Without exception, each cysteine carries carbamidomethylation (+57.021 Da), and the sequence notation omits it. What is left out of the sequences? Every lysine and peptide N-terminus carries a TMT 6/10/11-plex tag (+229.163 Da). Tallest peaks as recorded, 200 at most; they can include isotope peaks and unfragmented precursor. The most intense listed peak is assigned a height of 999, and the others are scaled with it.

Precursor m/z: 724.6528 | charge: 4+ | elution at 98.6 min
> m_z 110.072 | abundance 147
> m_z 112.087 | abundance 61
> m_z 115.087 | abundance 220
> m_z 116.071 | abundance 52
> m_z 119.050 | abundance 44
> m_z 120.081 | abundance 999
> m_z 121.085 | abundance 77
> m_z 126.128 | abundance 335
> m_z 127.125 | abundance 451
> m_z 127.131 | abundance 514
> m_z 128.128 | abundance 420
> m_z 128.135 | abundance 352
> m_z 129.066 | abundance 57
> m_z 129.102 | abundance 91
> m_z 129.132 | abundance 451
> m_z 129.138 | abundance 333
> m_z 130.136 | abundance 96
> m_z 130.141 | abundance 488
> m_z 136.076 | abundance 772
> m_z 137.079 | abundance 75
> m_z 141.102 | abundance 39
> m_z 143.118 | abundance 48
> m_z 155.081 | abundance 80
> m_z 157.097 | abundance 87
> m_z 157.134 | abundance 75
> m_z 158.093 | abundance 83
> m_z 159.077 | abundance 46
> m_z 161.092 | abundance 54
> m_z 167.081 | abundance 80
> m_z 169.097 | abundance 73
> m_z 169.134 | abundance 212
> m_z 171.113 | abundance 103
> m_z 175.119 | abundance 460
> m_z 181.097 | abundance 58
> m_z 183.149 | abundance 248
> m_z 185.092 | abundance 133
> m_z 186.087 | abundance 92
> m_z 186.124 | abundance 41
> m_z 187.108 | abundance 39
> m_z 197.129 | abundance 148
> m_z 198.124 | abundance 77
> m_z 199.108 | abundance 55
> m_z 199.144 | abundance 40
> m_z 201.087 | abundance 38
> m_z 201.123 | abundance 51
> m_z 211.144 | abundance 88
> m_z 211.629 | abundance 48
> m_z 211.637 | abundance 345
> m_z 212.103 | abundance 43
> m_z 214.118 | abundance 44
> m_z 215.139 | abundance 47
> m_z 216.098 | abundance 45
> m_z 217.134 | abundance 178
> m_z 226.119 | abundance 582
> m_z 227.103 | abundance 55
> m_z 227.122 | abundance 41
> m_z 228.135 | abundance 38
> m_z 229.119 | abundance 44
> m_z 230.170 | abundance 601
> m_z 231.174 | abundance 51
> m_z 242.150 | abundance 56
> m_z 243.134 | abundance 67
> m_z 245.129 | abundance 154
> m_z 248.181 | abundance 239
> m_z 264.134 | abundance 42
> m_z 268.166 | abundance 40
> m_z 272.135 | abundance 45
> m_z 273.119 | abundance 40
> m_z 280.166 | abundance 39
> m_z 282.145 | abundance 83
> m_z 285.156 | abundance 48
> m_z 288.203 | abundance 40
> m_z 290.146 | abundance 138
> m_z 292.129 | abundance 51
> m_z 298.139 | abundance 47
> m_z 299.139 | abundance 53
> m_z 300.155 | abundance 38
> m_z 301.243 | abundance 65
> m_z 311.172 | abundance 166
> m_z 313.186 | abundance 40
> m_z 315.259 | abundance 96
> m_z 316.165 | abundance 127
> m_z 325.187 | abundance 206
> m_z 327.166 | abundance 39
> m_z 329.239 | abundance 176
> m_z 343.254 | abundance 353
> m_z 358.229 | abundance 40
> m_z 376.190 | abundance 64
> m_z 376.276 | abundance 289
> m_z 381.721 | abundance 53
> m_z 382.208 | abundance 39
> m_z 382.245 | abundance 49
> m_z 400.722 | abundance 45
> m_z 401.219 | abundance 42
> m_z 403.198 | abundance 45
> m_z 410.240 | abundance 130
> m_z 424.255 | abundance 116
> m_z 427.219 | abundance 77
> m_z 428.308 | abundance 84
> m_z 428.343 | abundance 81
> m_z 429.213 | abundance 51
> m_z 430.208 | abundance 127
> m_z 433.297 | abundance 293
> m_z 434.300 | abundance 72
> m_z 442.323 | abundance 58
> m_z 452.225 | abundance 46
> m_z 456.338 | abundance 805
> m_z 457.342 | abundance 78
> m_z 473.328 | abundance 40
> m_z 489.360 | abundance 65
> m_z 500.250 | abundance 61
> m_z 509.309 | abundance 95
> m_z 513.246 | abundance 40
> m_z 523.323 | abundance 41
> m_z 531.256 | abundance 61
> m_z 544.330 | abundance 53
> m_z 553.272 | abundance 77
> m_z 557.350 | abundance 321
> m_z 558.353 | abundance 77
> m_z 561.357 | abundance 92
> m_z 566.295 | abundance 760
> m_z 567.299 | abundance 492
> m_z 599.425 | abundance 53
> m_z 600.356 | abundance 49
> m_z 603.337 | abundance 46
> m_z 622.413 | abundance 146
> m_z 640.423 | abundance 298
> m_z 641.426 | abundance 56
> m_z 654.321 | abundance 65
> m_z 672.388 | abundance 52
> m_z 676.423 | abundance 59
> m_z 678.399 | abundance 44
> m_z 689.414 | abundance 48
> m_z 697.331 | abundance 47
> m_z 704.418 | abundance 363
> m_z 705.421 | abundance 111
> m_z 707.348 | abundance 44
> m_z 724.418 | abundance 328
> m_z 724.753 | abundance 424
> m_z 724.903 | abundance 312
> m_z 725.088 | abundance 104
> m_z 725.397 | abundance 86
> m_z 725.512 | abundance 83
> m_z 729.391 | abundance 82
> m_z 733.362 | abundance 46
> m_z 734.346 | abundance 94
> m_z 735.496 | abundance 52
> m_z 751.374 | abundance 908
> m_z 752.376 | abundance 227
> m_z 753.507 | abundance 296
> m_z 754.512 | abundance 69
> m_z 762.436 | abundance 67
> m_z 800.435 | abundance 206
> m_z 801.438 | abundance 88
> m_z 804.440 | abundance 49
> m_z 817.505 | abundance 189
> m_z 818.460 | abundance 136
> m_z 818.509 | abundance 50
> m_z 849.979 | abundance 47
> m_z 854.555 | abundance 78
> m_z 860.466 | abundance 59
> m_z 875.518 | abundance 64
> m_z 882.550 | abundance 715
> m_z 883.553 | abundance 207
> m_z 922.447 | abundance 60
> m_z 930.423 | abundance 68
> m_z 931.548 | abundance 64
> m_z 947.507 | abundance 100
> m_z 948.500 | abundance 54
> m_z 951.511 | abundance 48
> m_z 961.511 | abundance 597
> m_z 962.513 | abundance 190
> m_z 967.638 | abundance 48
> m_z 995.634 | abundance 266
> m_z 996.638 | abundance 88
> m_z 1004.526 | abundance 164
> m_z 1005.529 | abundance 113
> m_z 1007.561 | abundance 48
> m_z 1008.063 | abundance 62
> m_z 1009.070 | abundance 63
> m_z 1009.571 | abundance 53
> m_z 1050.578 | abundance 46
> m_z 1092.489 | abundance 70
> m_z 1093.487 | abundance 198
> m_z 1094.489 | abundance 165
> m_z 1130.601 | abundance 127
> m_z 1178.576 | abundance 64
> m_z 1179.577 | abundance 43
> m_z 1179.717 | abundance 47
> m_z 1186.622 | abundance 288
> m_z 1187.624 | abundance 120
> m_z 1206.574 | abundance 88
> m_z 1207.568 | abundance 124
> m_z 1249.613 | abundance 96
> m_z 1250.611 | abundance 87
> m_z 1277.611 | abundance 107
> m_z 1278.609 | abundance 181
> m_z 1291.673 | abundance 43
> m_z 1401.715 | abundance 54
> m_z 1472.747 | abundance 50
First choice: LIPSLELPSPFANTPQPIPTTYNR (99%)
Calculated monoisotopic mass: 2894.5745 Da
Intensity explained: 57%
Backbone bonds with an ion: 16 of 23
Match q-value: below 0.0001
Observed mass: 2894.582 Da
Labelled peaks: immonium F 120.081 | y6 751.374 | b2 456.338 | immonium Y 136.076 | b6 882.550 | tag ion 230.170 | y8 961.511 | int(PQ) 226.119 | reporter ion 127.131 | reporter ion 130.141 | y1 175.119 | reporter ion 127.125 | reporter ion 129.132 | reporter ion 128.128 | b1 343.254 | reporter ion 128.135 | reporter ion 126.128 | reporter ion 129.138 | b4 640.423 | b5 753.507 | y10 1186.622 | b7 995.634 | int(IP-CO) 183.149 | y6 iso1 752.376 | b6 iso1 883.553 | y8 iso1 962.513 | int(PF-CO) 217.134 | int(PF) 245.129 | b4-H2O 622.413 | int(PS) 185.092 | int(PFA) 316.165 | int(PFAN) 430.208 | y10 iso1 1187.624 | int(TP-CO) 171.113 | a1 315.259 | reporter ion 130.136 | y6-NH3 734.346 | int(AN) 186.087 | int(IP) 211.144 | b7 iso1 996.638 | int(PS-CO) 157.097 | a5 725.512 | y1-NH3 158.093 | int(PSP) 282.145 | a2 428.343 | int(PS-H2O) 167.081 | b2 iso1 457.342 | a6 854.555 | int(PQ-CO) 198.124 | immonium F iso1 121.085 | int(PSLE) 427.219 | y4 553.272 | immonium Y iso1 137.079 | b5 iso1 754.512 | int(LE) 243.134 | y5 654.321 | y6++ 376.190 | immonium R-NH3 112.087 | int(PFANT) 531.256 | int(PSPFA) 500.250 | int(TP-H2O) 181.097 | b4 iso1 641.426 | int(TP) 199.108 | y12 1401.715 | b5-H2O 735.496 | int(PSPF) 429.213 | tag ion iso1 231.174 | int(SL) 201.123 | y13 1472.747 | a7 967.638 | b9 1179.717 | int(LE-CO) 215.139 | y3 452.225 | y6-H2O 733.362 | int(SPFA) 403.198 | y2-NH3 272.135 | int(NT) 216.098 | int(PSP-H2O) 264.134 | int(PQ) iso1 227.122 | int(TPQ) 327.166 | int(PTT) 300.155
Likely co-fragmented peptide: MISSLGIIGGGVMGEALLAR [z=3] - b6 818.460 | y8 860.466 | b7 931.548 | y12 1130.601

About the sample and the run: The biological source of the sample is Synechococcus elongatus PCC 7942 = FACHB-805. Sample conditions: strain: PCC 7942; method: TMT labelling, nanoLC-MS/MS Q Exactive HF-X, HCD DDA; mixed conditions: uninduced, 2 h induced, 4 h induced degron system (3 replicates each). Proteolytic enzyme: trypsin.